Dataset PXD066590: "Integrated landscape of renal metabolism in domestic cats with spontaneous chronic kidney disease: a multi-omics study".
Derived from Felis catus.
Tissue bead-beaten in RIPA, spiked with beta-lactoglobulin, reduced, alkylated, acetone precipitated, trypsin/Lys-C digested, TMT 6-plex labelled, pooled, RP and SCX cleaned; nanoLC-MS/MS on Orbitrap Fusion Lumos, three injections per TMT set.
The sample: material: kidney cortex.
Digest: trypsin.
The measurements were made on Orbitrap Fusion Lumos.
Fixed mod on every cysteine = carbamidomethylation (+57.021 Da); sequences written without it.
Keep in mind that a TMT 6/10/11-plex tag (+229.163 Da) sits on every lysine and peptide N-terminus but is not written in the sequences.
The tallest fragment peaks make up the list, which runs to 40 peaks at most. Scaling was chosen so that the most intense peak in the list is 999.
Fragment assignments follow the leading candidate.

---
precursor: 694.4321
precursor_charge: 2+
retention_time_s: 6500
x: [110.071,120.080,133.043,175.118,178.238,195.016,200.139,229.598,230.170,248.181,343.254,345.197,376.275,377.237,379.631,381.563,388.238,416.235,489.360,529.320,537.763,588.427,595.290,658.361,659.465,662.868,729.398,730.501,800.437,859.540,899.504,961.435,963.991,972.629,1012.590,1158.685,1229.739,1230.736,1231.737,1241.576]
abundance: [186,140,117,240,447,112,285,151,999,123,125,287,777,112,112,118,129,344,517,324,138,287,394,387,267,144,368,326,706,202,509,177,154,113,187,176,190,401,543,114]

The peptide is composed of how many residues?
The peptide has 9 residues.

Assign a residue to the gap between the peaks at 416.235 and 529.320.
Measured gap 113.085 versus residue mass 113.084: a match to leucine or isoleucine (L/I).

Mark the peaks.
376.275 → y1 +K
489.360 → y2 +L
588.427 → y3 +V
659.465 → y4 +A
730.501 → y5 +A
859.540 → y6 +E
972.629 → y7 +L
345.197 → b1 +D
416.235 → b2 +A
529.320 → b3 +L
658.361 → b4 +E
729.398 → b5 +A
800.437 → b6 +A
899.504 → b7 +V
1012.590 → b8 +L
388.238 → a2
230.170 → cleaved tag

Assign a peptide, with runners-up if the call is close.
- DALEAAVLK 99%

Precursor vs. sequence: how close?
The theoretical value, m/z 694.4317, yields a relative error of +0.6 ppm.

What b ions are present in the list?
b1, b2, b3, b4, b5, b6, b7 and b8.